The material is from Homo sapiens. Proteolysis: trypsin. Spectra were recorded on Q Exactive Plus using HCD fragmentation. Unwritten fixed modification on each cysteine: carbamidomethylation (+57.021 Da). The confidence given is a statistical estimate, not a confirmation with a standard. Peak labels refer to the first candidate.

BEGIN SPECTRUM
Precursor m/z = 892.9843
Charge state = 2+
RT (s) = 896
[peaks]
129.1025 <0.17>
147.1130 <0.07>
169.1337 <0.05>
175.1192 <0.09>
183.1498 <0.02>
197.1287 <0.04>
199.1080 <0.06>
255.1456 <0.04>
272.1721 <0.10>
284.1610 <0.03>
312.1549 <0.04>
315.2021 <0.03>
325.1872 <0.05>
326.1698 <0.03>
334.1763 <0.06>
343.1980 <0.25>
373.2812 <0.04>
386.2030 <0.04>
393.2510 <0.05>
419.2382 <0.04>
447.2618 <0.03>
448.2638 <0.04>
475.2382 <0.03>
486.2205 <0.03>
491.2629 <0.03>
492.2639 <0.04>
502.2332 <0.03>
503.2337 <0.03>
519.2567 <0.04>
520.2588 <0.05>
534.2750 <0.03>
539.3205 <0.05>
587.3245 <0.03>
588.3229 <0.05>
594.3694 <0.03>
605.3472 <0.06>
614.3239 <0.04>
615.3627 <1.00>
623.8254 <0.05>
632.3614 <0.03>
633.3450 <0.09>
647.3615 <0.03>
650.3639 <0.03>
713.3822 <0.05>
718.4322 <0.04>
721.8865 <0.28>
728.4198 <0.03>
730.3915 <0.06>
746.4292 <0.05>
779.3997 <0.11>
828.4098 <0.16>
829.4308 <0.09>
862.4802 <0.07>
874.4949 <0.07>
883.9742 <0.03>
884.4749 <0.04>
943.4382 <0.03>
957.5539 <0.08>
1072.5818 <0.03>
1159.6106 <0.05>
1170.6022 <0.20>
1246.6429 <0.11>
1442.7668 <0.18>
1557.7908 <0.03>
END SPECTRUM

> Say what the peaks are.
169.13 is PV-CO internal | 175.12 is y1 | 197.13 is PV internal | 255.15 is y2-NH3 | 272.17 is y2 | 284.16 is PVS internal | 312.15 is VDP internal | 315.20 is a3 | 325.19 is b3-H2O | 326.17 is b3-NH3 | 343.20 is b3 | 419.24 is y3 | 486.22 is PVSSD internal | 539.32 is b5 | 615.36 is y5 | 623.83 is y11++ | 713.38 is b7 | 721.89 is y13++ | 730.39 is y6 | 779.40 is y14++ | 828.41 is b8 | 883.97 is p-H2O++ | 884.47 is p-NH3++ | 957.55 is y8 | 1072.58 is y9 | 1159.61 is y10 | 1170.60 is b11 | 1246.64 is y11 | 1442.77 is y13 | 1557.79 is y14

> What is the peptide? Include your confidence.
KVDPVSSDKVDPVFPR
Estimated confidence: 0.99
Alternatives: none in contention

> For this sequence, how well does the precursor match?
theoretical_mz=892.9807; error=+4.0 ppm.

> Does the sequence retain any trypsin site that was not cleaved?
2, after K1 and K9.